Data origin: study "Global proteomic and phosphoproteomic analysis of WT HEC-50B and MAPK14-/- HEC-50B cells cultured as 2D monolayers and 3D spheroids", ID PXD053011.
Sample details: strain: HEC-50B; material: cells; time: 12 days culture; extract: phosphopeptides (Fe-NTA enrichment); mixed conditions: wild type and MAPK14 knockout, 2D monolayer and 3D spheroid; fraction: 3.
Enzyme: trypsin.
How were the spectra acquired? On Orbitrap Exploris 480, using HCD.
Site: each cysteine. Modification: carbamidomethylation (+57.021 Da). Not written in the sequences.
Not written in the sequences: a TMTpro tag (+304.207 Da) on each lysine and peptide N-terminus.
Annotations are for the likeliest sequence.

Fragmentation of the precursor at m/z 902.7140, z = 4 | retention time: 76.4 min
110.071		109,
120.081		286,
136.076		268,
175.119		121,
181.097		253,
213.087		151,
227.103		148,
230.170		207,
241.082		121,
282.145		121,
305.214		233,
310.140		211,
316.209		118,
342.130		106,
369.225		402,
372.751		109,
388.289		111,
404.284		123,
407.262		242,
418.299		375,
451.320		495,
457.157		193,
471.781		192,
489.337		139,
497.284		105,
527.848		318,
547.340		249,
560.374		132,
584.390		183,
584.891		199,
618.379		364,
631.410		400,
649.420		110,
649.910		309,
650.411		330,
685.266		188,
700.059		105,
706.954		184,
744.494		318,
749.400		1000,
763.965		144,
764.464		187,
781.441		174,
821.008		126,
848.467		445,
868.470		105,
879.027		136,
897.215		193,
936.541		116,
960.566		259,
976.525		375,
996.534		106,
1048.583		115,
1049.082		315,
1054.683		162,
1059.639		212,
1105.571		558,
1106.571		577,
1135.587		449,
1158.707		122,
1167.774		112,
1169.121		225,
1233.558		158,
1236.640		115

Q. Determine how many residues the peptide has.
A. Residues: 23.

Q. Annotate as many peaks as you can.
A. 305.214 tag ion | 342.130 internal PED | 418.299 b1 | 451.320 y1 | 457.157 internal PEDD | 527.848 y4 2+ | 547.340 b2 | 584.390 y5 2+ | 584.891 y5 2+ isotope | 649.910 y6 2+ | 650.411 y6 2+ isotope | 685.266 internal PEDDLD | 749.400 b4 | 763.965 y8 2+ | 764.464 y8 2+ isotope | 848.467 b5 | 976.525 b6 | 1048.583 y13 2+ | 1054.683 y4 | 1105.571 b7 | 1106.571 b7 isotope | 1167.774 y5

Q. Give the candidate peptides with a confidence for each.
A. IESDVQEPT(+79.97)EPEDDLDIMLGNKK, 99%

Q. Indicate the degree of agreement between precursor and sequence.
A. Calculated m/z: 902.7122; error: +2.0 ppm.